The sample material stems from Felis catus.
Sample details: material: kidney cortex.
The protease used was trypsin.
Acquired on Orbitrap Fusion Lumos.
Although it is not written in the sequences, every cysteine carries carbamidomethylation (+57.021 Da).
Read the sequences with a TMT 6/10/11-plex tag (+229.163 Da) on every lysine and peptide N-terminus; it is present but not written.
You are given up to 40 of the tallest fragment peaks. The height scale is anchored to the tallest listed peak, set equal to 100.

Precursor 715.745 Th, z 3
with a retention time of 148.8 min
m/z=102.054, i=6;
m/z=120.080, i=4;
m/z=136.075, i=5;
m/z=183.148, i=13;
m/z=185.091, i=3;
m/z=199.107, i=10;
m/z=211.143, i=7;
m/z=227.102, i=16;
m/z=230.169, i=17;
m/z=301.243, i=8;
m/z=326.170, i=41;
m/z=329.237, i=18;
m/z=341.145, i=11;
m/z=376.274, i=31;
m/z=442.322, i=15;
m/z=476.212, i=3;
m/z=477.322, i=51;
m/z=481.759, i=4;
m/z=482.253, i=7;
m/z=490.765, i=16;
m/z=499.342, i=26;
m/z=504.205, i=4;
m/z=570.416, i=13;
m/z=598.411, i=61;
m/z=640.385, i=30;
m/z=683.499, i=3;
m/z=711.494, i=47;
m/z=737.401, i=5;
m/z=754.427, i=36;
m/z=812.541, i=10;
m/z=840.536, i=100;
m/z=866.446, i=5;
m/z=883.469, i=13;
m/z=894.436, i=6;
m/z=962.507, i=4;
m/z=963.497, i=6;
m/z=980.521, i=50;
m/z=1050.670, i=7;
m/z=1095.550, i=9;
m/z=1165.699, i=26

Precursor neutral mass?
With 1.00728 as the proton mass, (m/z − 1.00728) × 3 = 2144.213 Da.

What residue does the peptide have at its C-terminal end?
K (lysine).

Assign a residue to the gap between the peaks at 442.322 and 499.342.
Delta = 57.020; match: glycine (G) (residue mass 57.021).

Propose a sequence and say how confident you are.
1) VIGVLEPLDPENYTK | confident, 99%

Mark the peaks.
840.54 [b6], 598.41 [b4], 477.32 [y2], 980.52 [y6], 711.49 [b5], 326.17 [internal PLD], 754.43 [y4], 376.27 [y1], 640.39 [y3], 499.34 [b3], 1165.70 [b9], 329.24 [b1], 230.17 [cleaved tag], 227.10 [internal EP], 490.77 [y6++], 442.32 [b2], 570.42 [a4], 183.15 [internal PL-CO], 883.47 [y5], 341.15 [internal PEN], 199.11 [internal EP-CO], 812.54 [a6], 1095.55 [y7], 301.24 [a1], 482.25 [y6-NH3++], 211.14 [internal PL], 1050.67 [b8], 963.50 [y6-NH3], 102.05 [E immonium], 866.45 [y5-NH3], 737.40 [y4-NH3], 136.08 [Y immonium], 962.51 [y6-H2O], 504.21 [internal PENY], 481.76 [y6-H2O++], 683.50 [a5]